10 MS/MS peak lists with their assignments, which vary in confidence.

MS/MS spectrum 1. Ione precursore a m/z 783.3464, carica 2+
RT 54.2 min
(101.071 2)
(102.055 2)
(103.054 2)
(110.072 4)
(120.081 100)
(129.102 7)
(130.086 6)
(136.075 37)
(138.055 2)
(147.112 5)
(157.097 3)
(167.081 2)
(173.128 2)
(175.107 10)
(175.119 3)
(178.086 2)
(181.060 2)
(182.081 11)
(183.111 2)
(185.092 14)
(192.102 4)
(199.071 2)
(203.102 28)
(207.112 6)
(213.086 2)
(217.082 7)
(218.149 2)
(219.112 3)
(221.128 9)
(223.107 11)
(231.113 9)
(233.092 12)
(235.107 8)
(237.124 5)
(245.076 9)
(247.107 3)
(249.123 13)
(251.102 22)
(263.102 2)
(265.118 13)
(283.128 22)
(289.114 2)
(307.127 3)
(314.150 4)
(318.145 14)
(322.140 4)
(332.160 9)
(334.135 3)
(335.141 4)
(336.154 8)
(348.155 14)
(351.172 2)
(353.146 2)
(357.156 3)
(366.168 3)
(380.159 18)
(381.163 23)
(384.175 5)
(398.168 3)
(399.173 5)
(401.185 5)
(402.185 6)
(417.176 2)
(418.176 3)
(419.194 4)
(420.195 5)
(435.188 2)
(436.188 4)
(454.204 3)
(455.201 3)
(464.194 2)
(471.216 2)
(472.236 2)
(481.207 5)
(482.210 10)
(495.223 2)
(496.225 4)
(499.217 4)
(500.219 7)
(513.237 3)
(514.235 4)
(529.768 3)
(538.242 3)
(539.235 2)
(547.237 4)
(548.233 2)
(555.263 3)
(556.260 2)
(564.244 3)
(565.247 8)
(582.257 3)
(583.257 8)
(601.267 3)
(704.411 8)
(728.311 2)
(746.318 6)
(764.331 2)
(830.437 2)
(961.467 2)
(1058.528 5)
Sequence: DEFDPMQDQQLAK picked at isotope +1
Posterior probability: 40%
Precursor neutral mass: 1564.678 Da (M+1 peak)
Peaks accounted for: 147.112 = y(1) +K; 218.149 = y(2) +A; 830.437 = y(7); 961.467 = y(8) +M; 1058.528 = y(9) +P; 529.768 = y(9)++; 245.076 = b(2) +DE; 129.102 = y(1)-H2O; 130.086 = y(1)-NH3; 472.236 = y(8)-H2O++; 217.082 = a(2); 357.156 = int(PMQ); 101.071 = Imm-Q; 102.055 = Imm-E; 120.081 = Imm-F

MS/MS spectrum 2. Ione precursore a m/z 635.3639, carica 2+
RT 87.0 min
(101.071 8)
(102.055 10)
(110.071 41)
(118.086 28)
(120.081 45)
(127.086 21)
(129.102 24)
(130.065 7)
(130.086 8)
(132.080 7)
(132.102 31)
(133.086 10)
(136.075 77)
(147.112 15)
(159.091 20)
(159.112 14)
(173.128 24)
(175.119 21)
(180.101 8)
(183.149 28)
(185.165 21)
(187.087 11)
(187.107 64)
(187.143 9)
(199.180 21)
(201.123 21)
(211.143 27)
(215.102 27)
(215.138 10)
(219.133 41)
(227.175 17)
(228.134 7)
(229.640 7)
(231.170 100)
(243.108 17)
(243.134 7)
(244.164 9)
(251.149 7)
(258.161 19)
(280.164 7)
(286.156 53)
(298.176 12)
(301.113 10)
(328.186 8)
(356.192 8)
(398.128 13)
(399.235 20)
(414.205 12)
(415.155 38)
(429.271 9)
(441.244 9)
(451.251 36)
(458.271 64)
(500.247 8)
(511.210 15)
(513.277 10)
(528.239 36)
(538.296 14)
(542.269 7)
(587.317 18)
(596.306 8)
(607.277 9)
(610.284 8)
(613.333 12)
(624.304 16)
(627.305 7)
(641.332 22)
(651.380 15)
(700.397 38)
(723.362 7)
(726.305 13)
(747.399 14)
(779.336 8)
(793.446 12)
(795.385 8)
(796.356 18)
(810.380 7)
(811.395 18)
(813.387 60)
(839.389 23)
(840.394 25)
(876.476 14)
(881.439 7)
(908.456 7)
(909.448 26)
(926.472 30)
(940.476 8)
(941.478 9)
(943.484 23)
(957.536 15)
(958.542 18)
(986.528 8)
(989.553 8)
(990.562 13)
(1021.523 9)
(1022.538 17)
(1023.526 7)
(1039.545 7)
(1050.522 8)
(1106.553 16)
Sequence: VWINQGDIILV
Posterior probability: 99%
Chemical formula: C60H96N14O16
Error: +0.3 ppm
Cleavages seen: 8 of 10
Precursor neutral mass: 1268.713 Da
Peaks accounted for: 118.086 = y(1) +V; 231.170 = y(2) +L; 286.156 = b(2) +VW; 399.235 = b(3) +I; 513.277 = b(4) +N; 641.332 = b(5) +Q; 813.387 = b(7) +GD; 926.472 = b(8) +I; 1039.545 = b(9) +I; 624.304 = b(5)-NH3; 795.385 = b(7)-H2O; 796.356 = b(7)-NH3; 908.456 = b(8)-H2O; 909.448 = b(8)-NH3; 1022.538 = b(9)-NH3; 258.161 = a(2); 301.113 = int(QGD); 356.192 = int(INQ); 415.155 = int(NQGD); 542.269 = int(WINQ); 101.071 = Imm-Q; 159.091 = Imm-W

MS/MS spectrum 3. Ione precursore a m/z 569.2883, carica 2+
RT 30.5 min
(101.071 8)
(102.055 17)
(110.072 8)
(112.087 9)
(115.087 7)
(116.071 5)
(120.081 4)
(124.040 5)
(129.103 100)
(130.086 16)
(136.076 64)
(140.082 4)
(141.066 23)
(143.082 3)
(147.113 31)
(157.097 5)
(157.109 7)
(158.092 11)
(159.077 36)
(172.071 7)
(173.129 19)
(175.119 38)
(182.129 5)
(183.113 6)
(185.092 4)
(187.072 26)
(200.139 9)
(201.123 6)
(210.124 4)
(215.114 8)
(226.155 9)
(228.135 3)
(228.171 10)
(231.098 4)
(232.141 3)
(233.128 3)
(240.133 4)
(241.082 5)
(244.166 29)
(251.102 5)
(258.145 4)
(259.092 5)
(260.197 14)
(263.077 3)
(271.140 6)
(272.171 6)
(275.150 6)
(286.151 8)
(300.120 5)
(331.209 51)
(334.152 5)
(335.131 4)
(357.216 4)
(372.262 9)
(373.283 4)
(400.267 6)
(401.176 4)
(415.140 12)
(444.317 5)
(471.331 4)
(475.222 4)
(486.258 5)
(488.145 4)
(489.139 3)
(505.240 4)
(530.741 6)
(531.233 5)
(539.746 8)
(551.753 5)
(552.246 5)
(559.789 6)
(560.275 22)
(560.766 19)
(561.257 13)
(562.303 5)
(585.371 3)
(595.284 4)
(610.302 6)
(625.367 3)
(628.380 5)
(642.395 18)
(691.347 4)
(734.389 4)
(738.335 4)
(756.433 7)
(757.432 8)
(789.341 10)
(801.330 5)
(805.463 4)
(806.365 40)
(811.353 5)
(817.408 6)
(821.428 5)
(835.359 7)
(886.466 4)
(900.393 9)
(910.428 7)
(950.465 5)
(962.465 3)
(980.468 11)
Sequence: RYIEEDVGR picked at isotope +1
Posterior probability: 99%
Chemical formula: C48H77N15O17
Cleavages seen: 7 of 8
Precursor neutral mass: 1136.562 Da (M+1 peak)
Peaks accounted for: 175.119 = y(1) +R; 232.141 = y(2) +G; 331.209 = y(3) +V; 817.408 = y(7); 980.468 = y(8) +Y; 562.303 = b(4); 691.347 = b(5) +E; 806.365 = b(6) +D; 962.465 = b(8) +VG; 157.109 = y(1)-H2O; 158.092 = y(1)-NH3; 215.114 = y(2)-NH3; 789.341 = b(6)-NH3; 559.789 = p-H2O++; 560.275 = p-NH3++; 102.055 = Imm-E; 112.087 = Imm-R-NH3; 136.076 = Imm-Y

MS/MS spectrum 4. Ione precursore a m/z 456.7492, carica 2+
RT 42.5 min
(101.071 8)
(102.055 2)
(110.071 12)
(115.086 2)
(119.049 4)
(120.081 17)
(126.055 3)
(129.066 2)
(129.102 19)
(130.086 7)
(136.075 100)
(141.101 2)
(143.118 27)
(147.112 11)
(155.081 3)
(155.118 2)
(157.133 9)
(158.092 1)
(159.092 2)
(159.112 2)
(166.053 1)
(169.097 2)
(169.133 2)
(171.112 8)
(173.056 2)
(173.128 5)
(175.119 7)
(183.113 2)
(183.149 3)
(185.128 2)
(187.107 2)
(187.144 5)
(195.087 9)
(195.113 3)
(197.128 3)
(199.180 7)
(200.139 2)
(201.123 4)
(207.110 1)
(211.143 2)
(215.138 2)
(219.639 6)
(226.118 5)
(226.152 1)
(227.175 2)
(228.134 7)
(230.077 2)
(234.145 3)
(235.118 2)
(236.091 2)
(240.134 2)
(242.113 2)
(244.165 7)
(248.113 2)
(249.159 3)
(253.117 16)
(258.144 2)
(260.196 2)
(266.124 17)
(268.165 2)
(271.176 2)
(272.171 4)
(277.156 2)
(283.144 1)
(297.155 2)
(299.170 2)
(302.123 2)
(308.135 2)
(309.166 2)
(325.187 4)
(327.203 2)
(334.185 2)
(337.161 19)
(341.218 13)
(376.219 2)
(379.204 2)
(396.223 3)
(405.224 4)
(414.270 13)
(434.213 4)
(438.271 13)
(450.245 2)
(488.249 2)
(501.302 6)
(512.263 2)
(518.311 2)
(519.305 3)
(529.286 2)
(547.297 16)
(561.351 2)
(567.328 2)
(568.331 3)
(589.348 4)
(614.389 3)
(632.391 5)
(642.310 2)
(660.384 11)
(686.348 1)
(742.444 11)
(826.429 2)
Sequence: GHAAPILYA
Posterior probability: 98%
Chemical formula: C43H65N11O11
Error: -2.9 ppm
Cleavages seen: 6 of 8
Precursor neutral mass: 911.484 Da
Peaks accounted for: 253.117 = y(2) +YA; 195.087 = b(2) +GH; 266.124 = b(3) +A; 337.161 = b(4) +A; 434.213 = b(5) +P; 547.297 = b(6) +I; 660.384 = b(7) +L; 248.113 = b(3)-H2O; 529.286 = b(6)-H2O; 309.166 = a(4); 519.305 = a(6); 632.391 = a(7); 240.134 = int(AAP); 110.071 = Imm-H; 136.075 = Imm-Y

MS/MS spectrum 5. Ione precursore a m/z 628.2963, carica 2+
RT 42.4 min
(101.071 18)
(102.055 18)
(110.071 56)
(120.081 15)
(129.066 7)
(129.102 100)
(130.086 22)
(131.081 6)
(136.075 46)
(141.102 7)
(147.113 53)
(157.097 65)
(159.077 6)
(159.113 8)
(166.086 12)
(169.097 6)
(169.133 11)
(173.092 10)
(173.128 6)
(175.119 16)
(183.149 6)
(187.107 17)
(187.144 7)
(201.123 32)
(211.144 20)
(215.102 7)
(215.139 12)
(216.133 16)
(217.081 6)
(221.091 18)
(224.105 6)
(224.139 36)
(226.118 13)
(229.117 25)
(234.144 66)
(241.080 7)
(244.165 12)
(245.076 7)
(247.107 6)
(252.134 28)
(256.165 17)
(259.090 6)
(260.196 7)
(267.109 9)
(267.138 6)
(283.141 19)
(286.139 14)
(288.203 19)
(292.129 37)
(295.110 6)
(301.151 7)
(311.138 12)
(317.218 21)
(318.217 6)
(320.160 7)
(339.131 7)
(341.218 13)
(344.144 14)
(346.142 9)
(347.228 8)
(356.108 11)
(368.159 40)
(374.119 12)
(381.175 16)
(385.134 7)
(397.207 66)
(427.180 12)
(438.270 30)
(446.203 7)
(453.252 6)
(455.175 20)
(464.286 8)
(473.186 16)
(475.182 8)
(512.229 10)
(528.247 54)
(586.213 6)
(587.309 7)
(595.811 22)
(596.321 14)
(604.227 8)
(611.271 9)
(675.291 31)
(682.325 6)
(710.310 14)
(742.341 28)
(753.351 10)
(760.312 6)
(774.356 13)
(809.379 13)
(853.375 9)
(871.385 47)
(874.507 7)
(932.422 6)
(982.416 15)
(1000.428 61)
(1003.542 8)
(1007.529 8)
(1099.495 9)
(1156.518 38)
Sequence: VGVEEDVMYSK
Posterior probability: 99%
Chemical formula: C54H86N12O20S
Error: -1.7 ppm
Cleavages seen: 9 of 10
Precursor neutral mass: 1254.578 Da
Peaks accounted for: 147.113 = y(1) +K; 234.144 = y(2) +S; 397.207 = y(3) +Y; 528.247 = y(4) +M; 742.341 = y(6) +DV; 871.385 = y(7) +E; 1000.428 = y(8) +E; 1099.495 = y(9) +V; 1156.518 = y(10) +G; 157.097 = b(2) +VG; 256.165 = b(3) +V; 130.086 = y(1)-NH3; 216.133 = y(2)-H2O; 853.375 = y(7)-H2O; 982.416 = y(8)-H2O; 611.271 = b(6)-H2O; 129.102 = a(2); 187.107 = int(DV-CO); 201.123 = int(VE-CO); 215.102 = int(DV); 217.081 = int(ED-CO); 229.117 = int(VE); 241.080 = int(EE-H2O); 245.076 = int(ED); 259.090 = int(EE); 286.139 = int(GVE); 295.110 = int(MY); 344.144 = int(EDV); 346.142 = int(DVM); 356.108 = int(EED-H2O); 374.119 = int(EED); 473.186 = int(VEED); 475.182 = int(EDVM); 102.055 = Imm-E; 136.075 = Imm-Y

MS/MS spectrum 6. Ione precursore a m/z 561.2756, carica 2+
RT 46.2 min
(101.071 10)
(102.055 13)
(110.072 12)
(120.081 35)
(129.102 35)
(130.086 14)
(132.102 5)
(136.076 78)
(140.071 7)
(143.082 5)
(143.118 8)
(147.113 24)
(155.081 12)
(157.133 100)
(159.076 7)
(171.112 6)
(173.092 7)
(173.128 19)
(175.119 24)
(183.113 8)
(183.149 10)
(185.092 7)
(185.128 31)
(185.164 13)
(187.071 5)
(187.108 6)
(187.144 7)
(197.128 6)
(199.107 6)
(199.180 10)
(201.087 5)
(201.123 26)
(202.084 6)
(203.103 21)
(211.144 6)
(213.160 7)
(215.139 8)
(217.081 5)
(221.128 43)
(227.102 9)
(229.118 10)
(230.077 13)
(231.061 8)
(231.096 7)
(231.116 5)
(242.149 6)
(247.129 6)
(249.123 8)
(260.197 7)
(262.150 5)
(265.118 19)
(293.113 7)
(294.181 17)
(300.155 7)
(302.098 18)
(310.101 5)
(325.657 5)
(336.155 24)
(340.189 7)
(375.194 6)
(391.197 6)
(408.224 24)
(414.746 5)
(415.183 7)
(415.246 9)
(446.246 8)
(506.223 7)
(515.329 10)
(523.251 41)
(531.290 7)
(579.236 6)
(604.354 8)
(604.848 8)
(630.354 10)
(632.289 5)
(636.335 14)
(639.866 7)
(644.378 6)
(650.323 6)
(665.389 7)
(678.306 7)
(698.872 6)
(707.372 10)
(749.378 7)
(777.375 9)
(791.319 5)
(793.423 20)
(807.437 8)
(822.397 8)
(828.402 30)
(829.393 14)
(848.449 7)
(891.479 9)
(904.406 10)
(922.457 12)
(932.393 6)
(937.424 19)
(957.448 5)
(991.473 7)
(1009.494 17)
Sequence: ALDDAIN(deam)NFK
Posterior probability: 95%
Chemical formula: C49H76N12O18
Error: -3.0 ppm
Cleavages seen: 8 of 9
Precursor neutral mass: 1120.537 Da
Peaks accounted for: 147.113 = y(1) +K; 294.181 = y(2) +F; 408.224 = y(3) +N; 523.251 = y(4) +N(deam); 636.335 = y(5) +I; 707.372 = y(6) +A; 822.397 = y(7) +D; 937.424 = y(8) +D; 185.128 = b(2) +AL; 300.155 = b(3) +D; 415.183 = b(4) +D; 129.102 = y(1)-H2O; 130.086 = y(1)-NH3; 391.197 = y(3)-NH3; 506.223 = y(4)-NH3; 157.133 = a(2); 302.098 = int(DDA); 120.081 = Imm-F

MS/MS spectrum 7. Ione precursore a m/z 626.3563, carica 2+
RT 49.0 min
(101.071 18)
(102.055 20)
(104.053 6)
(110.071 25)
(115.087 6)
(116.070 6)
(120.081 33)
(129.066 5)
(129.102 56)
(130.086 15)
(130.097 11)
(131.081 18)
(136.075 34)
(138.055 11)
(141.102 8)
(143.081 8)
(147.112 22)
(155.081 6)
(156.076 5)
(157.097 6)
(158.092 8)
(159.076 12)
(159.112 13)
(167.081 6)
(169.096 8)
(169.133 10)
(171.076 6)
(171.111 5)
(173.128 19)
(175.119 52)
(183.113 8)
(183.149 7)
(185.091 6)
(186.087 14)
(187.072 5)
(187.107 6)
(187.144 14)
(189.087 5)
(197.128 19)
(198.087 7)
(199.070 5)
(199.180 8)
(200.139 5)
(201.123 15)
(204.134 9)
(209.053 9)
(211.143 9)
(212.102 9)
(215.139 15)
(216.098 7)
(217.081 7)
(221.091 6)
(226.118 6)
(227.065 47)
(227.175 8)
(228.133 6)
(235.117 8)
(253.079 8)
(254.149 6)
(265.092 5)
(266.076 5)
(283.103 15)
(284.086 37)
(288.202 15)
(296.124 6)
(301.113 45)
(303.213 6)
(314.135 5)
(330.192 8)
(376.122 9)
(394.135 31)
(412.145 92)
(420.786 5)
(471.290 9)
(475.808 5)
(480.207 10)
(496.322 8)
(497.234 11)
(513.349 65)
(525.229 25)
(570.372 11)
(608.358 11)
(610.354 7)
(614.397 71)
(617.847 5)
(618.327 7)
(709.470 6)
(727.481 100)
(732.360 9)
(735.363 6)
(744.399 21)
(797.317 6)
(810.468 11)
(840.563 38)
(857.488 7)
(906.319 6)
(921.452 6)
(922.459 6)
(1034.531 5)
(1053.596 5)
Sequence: EN(-nh3)GQILTPLKR
Posterior probability: 70%
Precursor neutral mass: 1250.698 Da
Peaks accounted for: 175.119 = y(1) +R; 303.213 = y(2) +K; 513.349 = y(4) +PL; 614.397 = y(5) +T; 727.481 = y(6) +L; 840.563 = y(7) +I; 420.786 = y(7)++; 227.065 = b(2) +EN(-nh3); 284.086 = b(3) +G; 412.145 = b(4) +Q; 525.229 = b(5) +I; 158.092 = y(1)-NH3; 496.322 = y(4)-NH3; 709.470 = y(6)-H2O; 475.808 = y(8)-H2O++; 209.053 = b(2)-H2O; 266.076 = b(3)-H2O; 394.135 = b(4)-H2O; 102.055 = a(1); 199.070 = a(2); 497.234 = a(5); 617.847 = p-NH3++; 183.149 = int(PL-CO); 186.087 = int(GQ); 187.144 = int(LT-CO); 197.128 = int(LT-H2O); 199.180 = int(IL-CO); 211.143 = int(PL); 215.139 = int(LT); 227.175 = int(IL); 283.103 = int(N(-nh3)GQ); 101.071 = Imm-Q

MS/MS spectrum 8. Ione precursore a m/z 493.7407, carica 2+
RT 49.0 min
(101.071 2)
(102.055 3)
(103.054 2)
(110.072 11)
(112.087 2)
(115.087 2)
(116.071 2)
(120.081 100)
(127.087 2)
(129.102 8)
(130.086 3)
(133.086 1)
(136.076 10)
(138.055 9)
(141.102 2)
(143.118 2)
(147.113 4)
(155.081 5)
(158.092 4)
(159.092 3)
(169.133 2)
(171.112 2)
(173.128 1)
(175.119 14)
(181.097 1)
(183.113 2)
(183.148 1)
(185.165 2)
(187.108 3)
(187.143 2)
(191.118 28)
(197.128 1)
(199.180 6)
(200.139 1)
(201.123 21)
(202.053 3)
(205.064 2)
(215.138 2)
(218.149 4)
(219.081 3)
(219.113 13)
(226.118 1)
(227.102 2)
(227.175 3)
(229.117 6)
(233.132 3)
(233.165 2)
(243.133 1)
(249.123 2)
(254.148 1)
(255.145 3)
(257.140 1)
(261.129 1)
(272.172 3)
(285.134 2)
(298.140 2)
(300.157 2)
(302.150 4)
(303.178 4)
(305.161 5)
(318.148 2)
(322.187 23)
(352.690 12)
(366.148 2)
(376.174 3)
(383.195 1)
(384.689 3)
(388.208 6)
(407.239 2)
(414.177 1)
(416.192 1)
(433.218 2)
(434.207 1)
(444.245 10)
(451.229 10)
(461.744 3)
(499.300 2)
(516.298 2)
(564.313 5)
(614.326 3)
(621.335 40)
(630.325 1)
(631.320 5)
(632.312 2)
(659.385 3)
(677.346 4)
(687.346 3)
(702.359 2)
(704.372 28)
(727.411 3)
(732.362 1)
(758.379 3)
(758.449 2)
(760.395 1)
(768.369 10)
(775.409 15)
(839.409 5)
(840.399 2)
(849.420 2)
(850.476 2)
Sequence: FAM(ox)GLEFR
Posterior probability: 99%
Chemical formula: C45H67N11O12S
Error: -2.3 ppm
Cleavages seen: 7 of 7
Precursor neutral mass: 985.467 Da
Peaks accounted for: 175.119 = y(1) +R; 322.187 = y(2) +F; 451.229 = y(3) +E; 564.313 = y(4) +L; 621.335 = y(5) +G; 768.369 = y(6) +M(ox); 384.689 = y(6)++; 839.409 = y(7) +A; 219.113 = b(2) +FA; 366.148 = b(3) +M(ox); 158.092 = y(1)-NH3; 305.161 = y(2)-NH3; 433.218 = y(3)-H2O; 434.207 = y(3)-NH3; 704.372 = y(6)-CH4SO; 352.690 = y(6)-CH4SO++; 376.174 = y(6)-NH3++; 775.409 = y(7)-CH4SO; 302.150 = b(3)-CH4SO; 191.118 = a(2); 461.744 = p-CH4SO++; 143.118 = int(GL-CO); 171.112 = int(GL); 205.064 = int(M(ox)G); 215.138 = int(LE-CO); 219.081 = int(AM(ox)); 243.133 = int(LE); 300.157 = int(GLE); 318.148 = int(M(ox)GL); 102.055 = Imm-E; 112.087 = Imm-R-NH3; 120.081 = Imm-F

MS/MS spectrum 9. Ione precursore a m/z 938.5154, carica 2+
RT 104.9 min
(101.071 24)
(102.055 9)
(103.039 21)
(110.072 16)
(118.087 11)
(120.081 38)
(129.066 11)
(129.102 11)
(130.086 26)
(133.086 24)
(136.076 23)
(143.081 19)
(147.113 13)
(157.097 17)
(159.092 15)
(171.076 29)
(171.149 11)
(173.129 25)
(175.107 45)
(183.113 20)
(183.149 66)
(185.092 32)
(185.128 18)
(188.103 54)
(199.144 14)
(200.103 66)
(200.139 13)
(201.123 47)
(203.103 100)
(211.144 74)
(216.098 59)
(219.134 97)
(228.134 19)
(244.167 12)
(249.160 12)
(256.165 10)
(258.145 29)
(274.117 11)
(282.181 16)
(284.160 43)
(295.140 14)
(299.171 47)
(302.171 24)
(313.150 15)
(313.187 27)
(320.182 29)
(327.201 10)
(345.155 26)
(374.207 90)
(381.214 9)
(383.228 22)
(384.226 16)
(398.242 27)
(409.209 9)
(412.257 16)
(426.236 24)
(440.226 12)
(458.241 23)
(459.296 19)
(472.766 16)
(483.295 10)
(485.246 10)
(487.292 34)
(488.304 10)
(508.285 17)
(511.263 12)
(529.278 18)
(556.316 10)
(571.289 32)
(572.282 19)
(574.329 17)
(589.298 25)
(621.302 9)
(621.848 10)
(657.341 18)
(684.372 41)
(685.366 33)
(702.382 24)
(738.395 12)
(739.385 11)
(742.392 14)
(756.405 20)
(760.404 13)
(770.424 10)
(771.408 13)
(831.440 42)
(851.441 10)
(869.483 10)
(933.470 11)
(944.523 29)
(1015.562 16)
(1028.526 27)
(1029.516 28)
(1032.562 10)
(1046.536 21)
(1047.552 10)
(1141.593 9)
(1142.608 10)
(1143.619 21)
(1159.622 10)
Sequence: NTPIYISWAIAQVVTTV
Posterior probability: 99%
Chemical formula: C88H138N20O25
Error: +1.1 ppm
Cleavages seen: 10 of 16
Precursor neutral mass: 1875.016 Da
Peaks accounted for: 118.087 = y(1) +V; 219.134 = y(2) +T; 320.182 = y(3) +T; 216.098 = b(2) +NT; 313.150 = b(3) +P; 426.236 = b(4) +I; 589.298 = b(5) +Y; 702.382 = b(6) +I; 1046.536 = b(9) +SWA; 1159.622 = b(10) +I; 201.123 = y(2)-H2O; 302.171 = y(3)-H2O; 295.140 = b(3)-H2O; 409.209 = b(4)-NH3; 571.289 = b(5)-H2O; 684.372 = b(6)-H2O; 771.408 = b(7)-H2O; 1028.526 = b(9)-H2O; 1141.593 = b(10)-H2O; 188.103 = a(2); 398.242 = a(4); 256.165 = int(AIA); 299.171 = int(AQV); 313.187 = int(IAQ); 327.201 = int(QVV); 345.155 = int(SWA); 374.207 = int(PIY); 384.226 = int(AIAQ); 412.257 = int(IAQV); 458.241 = int(ISWA); 487.292 = int(PIYI); 760.404 = int(PIYISW); 101.071 = Imm-Q; 136.076 = Imm-Y; 159.092 = Imm-W

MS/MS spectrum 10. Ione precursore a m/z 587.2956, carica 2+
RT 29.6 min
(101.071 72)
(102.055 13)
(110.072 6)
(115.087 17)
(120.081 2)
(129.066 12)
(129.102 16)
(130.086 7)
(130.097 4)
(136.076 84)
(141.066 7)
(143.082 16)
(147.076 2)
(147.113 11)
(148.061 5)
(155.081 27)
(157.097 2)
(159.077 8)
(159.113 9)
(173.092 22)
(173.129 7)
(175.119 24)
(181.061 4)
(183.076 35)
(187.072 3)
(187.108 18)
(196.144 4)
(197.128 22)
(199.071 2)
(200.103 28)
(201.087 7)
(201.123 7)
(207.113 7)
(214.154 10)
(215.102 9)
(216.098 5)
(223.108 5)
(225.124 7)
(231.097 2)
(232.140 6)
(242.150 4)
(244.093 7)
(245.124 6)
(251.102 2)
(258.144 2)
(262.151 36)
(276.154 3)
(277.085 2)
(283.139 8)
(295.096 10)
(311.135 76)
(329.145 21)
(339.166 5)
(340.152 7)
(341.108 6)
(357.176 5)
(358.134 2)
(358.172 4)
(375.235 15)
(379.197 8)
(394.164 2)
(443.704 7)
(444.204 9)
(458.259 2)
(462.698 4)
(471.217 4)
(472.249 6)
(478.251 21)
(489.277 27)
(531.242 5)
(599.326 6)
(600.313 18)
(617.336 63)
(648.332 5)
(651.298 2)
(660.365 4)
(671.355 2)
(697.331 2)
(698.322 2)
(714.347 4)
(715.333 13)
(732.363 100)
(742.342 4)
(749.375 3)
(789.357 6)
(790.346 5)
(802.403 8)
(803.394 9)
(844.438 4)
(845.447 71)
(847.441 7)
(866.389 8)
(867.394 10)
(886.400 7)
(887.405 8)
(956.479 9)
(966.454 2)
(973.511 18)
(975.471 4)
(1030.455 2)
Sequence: EAQLDQNISR
Posterior probability: 99%
Chemical formula: C47H80N16O19
Error: -1.6 ppm
Cleavages seen: 8 of 9
Precursor neutral mass: 1172.577 Da
Peaks accounted for: 175.119 = y(1) +R; 262.151 = y(2) +S; 375.235 = y(3) +I; 489.277 = y(4) +N; 617.336 = y(5) +Q; 732.363 = y(6) +D; 845.447 = y(7) +L; 973.511 = y(8) +Q; 201.087 = b(2) +EA; 329.145 = b(3) +Q; 245.124 = y(2)-NH3; 472.249 = y(4)-NH3; 599.326 = y(5)-H2O; 600.313 = y(5)-NH3; 714.347 = y(6)-H2O; 715.333 = y(6)-NH3; 358.172 = y(6)-NH3++; 956.479 = y(8)-NH3; 478.251 = y(8)-H2O++; 183.076 = b(2)-H2O; 311.135 = b(3)-H2O; 102.055 = a(1); 173.092 = a(2); 173.129 = int(IS-CO); 200.103 = int(AQ); 201.123 = int(IS); 214.154 = int(QL-CO); 216.098 = int(DQ-CO); 242.150 = int(QL); 244.093 = int(DQ); 357.176 = int(QLD); 358.134 = int(DQN); 471.217 = int(LDQN); 101.071 = Imm-Q

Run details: This one is from Drosophila melanogaster. Protein cleavage by trypsin. The instrument was Q Exactive, and the fragmentation method was HCD.